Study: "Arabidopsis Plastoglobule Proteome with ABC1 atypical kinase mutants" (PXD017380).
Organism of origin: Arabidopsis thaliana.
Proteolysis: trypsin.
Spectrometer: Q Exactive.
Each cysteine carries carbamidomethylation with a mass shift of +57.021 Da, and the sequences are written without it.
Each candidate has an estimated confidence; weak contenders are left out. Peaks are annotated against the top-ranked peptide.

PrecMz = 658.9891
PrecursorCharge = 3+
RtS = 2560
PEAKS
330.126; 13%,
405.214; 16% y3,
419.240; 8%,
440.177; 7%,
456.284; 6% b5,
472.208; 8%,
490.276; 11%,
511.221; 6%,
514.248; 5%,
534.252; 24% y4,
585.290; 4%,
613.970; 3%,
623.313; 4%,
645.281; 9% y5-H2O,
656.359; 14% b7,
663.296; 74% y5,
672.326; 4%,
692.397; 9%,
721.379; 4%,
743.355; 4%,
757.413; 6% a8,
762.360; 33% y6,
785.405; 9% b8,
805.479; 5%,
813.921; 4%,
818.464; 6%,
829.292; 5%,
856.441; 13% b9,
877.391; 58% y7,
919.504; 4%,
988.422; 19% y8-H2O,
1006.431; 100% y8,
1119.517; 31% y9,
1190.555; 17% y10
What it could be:
1) SALLAAEEAIEDVEETER, 0.99
Modified residues: none
Molecular formula: C82H135N21O35
Error: +1.3 ppm
Matched intensity: 79%
Backbone bonds with an ion: 10 of 17
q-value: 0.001
Measured neutral mass: 1973.945 Da
Specificity: one end was not made by the enzyme
Residues the ladder does not order: S1-A5, A6-E7, T16-R18